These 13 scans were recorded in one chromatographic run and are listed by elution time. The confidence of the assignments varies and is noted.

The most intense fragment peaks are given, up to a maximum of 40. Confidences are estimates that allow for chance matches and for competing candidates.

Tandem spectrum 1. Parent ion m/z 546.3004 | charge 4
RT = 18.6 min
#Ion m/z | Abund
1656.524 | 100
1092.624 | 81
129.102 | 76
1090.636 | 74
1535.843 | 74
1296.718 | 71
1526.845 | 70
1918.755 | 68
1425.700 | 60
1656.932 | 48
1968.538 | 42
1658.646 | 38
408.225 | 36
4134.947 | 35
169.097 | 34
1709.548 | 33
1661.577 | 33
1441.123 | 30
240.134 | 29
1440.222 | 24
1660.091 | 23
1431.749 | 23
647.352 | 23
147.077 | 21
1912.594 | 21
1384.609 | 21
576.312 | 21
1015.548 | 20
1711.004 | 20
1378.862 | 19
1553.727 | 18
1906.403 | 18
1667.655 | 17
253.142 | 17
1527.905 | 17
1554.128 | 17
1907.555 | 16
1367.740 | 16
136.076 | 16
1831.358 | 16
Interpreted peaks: 147.077: y1, 1015.548: y8, 1296.718: y11, 1535.843: y14, 169.097: b2, 240.134: b3, 408.225: b5, 576.312: b7, 647.352: b8
Leading candidate: PAAPAPAAPAAPIAPEEEKKKQ
How sure: 0.90
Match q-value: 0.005
Neutral mass: 2181.172 Da

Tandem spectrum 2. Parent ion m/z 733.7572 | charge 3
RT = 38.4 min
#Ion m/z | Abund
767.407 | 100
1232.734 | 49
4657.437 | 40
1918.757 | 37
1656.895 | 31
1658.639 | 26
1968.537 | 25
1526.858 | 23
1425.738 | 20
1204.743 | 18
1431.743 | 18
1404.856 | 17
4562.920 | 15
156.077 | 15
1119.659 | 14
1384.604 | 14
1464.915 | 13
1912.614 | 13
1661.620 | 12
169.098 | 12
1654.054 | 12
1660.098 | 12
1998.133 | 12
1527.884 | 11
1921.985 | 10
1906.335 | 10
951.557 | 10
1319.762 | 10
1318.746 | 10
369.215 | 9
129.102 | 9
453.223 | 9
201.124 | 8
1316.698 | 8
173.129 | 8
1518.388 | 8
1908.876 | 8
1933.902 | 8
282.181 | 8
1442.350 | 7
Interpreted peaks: 156.077: y1, 767.407: y8, 951.557: y19(2+), 201.124: b2, 369.215: b4, 1319.762: b13, 173.129: a2, 282.181: internal-PAL
Leading candidate: ISPALLEKAKGNPIPATSAIAH
How sure: 0.90
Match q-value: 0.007
Neutral mass: 2198.250 Da

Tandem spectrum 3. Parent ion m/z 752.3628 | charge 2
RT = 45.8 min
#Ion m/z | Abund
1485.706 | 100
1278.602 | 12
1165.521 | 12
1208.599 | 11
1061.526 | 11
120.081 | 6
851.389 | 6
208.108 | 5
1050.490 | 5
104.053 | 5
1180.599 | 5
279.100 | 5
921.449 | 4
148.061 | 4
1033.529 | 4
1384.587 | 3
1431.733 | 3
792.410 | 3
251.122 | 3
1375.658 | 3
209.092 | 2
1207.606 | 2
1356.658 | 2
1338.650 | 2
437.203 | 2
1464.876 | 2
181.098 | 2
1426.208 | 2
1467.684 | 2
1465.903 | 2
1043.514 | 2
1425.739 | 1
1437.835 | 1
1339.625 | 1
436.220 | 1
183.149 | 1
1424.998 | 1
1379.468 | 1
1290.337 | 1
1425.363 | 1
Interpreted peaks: 148.061: y1, 279.100: y2, 792.410: y6, 921.449: y7, 1050.490: y8, 1165.521: y9, 1278.602: y10, 1375.658: y11, 1356.658: b11, 208.108: b2-H2O, 209.092: b2-NH3, 436.220: b4-H2O, 437.203: b4-NH3, 851.389: b7-NH3, 1061.526: b9-NH3, 1207.606: b10-H2O, 1208.599: b10-NH3, 1338.650: b11-H2O, 1339.625: b11-NH3, 104.053: imm M, 120.081: imm F
Leading candidate: QPIDEERPIFME
How sure: 0.99
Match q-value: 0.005
Neutral mass: 1502.711 Da

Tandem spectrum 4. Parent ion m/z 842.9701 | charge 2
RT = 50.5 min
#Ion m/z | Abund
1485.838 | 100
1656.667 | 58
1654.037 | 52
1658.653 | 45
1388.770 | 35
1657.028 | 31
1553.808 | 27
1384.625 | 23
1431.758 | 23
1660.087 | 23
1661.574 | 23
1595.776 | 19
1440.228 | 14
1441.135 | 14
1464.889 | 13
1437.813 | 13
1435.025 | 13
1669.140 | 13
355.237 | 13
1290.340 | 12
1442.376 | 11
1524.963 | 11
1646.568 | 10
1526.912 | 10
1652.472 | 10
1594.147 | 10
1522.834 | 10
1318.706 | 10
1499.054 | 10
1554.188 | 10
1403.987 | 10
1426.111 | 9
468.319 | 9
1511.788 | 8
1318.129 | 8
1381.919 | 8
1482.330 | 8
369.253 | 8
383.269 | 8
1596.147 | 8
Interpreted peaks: 1388.770: y13, 1485.838: y14
Leading candidate: AGAPPPVNEIPVDIAPK
How sure: 0.60
Neutral mass: 1683.926 Da

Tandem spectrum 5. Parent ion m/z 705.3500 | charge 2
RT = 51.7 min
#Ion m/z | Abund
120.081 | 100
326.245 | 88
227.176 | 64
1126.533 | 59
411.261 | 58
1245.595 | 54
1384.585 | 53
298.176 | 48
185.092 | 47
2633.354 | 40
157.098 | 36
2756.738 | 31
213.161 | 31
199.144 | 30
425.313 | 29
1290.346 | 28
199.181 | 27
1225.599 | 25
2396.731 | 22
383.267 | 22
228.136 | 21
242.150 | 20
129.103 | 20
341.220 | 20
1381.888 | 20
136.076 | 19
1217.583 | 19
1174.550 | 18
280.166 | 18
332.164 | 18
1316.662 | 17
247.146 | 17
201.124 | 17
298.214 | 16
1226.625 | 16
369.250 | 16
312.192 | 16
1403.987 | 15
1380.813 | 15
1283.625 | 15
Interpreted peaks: 1126.533: y9, 1225.599: y10, 185.092: b2, 1174.550: b10, 1245.595: b11, 157.098: a2, 120.081: imm F, 136.076: imm Y
Leading candidate: SPVDYDRPIMAF-(amid)
How sure: 0.90
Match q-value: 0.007
Neutral mass: 1408.685 Da

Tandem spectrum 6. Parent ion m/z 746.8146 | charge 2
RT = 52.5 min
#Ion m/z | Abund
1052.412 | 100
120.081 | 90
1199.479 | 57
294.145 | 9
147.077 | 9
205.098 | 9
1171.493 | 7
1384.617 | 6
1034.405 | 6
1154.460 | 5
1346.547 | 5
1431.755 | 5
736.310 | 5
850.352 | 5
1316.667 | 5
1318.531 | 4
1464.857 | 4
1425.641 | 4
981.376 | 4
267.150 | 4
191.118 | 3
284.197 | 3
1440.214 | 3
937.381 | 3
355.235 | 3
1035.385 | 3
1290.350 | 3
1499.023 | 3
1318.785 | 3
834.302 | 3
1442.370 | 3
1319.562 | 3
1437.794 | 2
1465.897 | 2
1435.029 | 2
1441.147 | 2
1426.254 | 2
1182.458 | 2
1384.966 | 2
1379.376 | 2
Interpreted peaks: 147.077: y2, 294.145: y3, 736.310: b6, 850.352: b7, 937.381: b8, 1052.412: b9, 1199.479: b10, 1346.547: b11, 1034.405: b9-H2O, 1035.385: b9-NH3, 1182.458: b10-NH3, 191.118: a2, 1171.493: a10, 205.098: internal-FG, 120.081: imm F
Leading candidate: AFDRMDNSDFFGA
How sure: 0.99
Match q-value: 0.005
Neutral mass: 1491.615 Da

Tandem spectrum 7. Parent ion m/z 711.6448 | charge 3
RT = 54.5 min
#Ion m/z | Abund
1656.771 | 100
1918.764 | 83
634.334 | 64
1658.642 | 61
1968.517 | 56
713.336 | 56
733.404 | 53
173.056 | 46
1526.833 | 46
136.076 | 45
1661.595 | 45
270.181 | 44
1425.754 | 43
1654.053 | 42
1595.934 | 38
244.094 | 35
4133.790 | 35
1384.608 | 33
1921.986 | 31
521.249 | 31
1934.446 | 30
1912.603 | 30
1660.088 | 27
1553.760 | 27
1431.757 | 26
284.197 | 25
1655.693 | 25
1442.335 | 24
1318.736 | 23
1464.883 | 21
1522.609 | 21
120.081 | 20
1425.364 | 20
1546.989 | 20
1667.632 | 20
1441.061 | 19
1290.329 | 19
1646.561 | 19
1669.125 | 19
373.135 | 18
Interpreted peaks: 521.249: y4, 634.334: y5, 733.404: y6, 173.056: b2, 244.094: b3, 373.135: b4, 136.076: imm Y
Leading candidate: DGAEASYDYDANQVIRNTM
How sure: 0.90
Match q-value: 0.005
Neutral mass: 2131.913 Da

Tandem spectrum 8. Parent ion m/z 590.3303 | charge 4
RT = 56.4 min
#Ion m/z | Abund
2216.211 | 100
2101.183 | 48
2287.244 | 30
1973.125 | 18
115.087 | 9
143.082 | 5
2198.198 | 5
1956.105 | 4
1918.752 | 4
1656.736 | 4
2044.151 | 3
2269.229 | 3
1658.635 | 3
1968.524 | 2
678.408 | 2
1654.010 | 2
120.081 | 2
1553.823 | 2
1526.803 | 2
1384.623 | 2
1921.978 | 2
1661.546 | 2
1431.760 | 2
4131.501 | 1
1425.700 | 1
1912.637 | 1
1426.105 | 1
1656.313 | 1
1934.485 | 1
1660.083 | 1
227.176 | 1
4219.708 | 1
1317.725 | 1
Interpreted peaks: 678.408: y5, 1973.125: y17, 2044.151: y18, 2101.183: y19, 2216.211: y20, 2287.244: y21, 143.082: b2, 1956.105: y17-NH3, 2198.198: y20-H2O, 2269.229: y21-H2O, 115.087: a2, 227.176: internal-LI, 120.081: imm F
Leading candidate: AADGAPLIRFGRAPEASPFIRF-(amid)
How sure: 0.90
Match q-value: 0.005
Neutral mass: 2357.292 Da

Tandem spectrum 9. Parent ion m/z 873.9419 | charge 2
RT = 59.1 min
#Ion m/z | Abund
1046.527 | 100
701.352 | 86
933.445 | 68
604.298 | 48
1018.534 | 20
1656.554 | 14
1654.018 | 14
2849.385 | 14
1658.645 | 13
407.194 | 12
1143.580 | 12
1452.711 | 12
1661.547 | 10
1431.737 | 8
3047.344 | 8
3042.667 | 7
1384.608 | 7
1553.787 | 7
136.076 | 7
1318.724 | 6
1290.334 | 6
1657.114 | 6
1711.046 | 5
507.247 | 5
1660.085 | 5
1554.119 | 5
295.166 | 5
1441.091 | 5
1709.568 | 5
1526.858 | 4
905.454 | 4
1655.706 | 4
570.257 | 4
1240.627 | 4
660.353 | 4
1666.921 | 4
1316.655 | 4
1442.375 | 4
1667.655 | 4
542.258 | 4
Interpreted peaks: 295.166: y2, 507.247: y4, 604.298: y5, 701.352: y6, 933.445: b8, 1046.527: b9, 1143.580: b10, 1240.627: b11, 1452.711: b13, 905.454: a8, 1018.534: a9, 407.194: internal-PPPD, 570.257: internal-PPPDY, 136.076: imm Y
Leading candidate: LSADFRNEIPPPDYI
How sure: 0.90
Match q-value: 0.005
Neutral mass: 1745.869 Da

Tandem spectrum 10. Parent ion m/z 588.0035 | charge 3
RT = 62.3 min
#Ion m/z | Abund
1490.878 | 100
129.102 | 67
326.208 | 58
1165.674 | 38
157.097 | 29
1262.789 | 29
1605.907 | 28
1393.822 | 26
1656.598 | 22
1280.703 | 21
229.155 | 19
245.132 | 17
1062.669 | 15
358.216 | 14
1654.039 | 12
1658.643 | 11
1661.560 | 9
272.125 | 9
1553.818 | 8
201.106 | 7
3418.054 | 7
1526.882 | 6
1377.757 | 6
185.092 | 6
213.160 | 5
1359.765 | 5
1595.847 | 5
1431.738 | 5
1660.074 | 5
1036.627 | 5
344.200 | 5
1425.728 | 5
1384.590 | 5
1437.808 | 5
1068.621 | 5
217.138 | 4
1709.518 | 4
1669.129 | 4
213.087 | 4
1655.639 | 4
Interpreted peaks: 229.155: y2, 326.208: y3, 1062.669: y9, 1262.789: y11, 1393.822: y12, 1490.878: y13, 1605.907: y14, 157.097: b2, 272.125: b3, 129.102: a2, 185.092: internal-DP-CO, 213.087: internal-DP
Leading candidate: GVDPMSIPRLIKEPPL
How sure: 0.90
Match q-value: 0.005
Neutral mass: 1760.989 Da

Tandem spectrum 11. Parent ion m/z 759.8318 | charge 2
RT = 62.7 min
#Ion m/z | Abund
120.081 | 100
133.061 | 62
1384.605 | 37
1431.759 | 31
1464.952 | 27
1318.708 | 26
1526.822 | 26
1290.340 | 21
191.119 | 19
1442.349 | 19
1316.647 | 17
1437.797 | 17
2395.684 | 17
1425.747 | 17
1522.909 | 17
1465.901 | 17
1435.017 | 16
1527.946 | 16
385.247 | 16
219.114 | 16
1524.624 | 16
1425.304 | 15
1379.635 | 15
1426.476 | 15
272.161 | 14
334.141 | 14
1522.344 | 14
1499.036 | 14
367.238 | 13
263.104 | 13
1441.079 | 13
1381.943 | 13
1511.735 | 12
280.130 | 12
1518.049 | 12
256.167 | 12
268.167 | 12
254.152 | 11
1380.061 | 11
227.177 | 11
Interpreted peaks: 133.061: y1, 280.130: y2, 219.114: b2, 334.141: b3, 263.104: y2-NH3, 191.119: a2, 254.152: internal-SLA-H2O, 272.161: internal-SLA, 120.081: imm F
Leading candidate: AFDSLAGSGFDNGFN
How sure: 0.90
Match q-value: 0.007
Neutral mass: 1517.649 Da

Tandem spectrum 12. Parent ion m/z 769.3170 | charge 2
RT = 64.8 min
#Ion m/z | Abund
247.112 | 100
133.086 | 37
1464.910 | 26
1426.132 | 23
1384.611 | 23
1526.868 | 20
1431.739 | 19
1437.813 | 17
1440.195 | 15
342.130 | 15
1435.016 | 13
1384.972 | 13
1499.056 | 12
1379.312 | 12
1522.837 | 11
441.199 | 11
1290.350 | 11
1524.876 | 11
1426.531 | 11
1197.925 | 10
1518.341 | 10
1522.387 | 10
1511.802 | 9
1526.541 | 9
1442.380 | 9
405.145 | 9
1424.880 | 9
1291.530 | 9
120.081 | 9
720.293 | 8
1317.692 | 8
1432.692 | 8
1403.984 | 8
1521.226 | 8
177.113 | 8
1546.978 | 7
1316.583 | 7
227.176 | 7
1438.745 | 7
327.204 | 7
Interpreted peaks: 247.112: y2, 405.145: b4, 720.293: b7, 1291.530: b12, 342.130: internal-PED, 441.199: internal-PEDV
Leading candidate: SMADISDMPEDVPM
How sure: 0.60
Neutral mass: 1536.619 Da

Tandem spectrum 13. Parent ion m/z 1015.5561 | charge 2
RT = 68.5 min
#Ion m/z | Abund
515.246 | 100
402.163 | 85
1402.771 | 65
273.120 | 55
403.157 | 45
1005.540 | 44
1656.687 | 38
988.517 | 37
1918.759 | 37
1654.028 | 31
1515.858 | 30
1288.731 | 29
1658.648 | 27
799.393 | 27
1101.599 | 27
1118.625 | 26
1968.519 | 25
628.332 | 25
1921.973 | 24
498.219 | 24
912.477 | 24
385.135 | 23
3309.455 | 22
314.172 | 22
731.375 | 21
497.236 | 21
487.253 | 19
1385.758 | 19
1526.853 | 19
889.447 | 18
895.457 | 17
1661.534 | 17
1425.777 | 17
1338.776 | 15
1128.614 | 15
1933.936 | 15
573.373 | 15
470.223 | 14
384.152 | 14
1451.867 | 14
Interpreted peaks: 573.373: y6, 1005.540: y10, 1118.625: y11, 1288.731: y13, 1402.771: y14, 1515.858: y15, 273.120: b3, 402.163: b4, 515.246: b5, 628.332: b6, 799.393: b8, 912.477: b9, 988.517: y10-NH3, 1101.599: y11-NH3, 1338.776: y14-CH4SO, 1385.758: y14-NH3, 1451.867: y15-CH4SO, 384.152: b4-H2O, 385.135: b4-NH3, 497.236: b5-H2O, 498.219: b5-NH3, 895.457: b9-NH3, 487.253: a5, 314.172: internal-AEL
Leading candidate: SNAELINGLIGM(ox)DLGKLSAV-(amid)
How sure: 0.90
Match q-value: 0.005
Neutral mass: 2029.098 Da

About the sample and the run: This one is from Caenorhabditis elegans. The study uses mass spectrometry-based peptidomics of whole C. elegans to screen for neuropeptidases and profile their in vivo specificity against endogenous neuropeptides. NEP-2, a neprilysin ortholog, was identified as regulating specific neuropeptides, including those of the egg-laying circuit. Protease: none. MS/MS acquired on Q Exactive.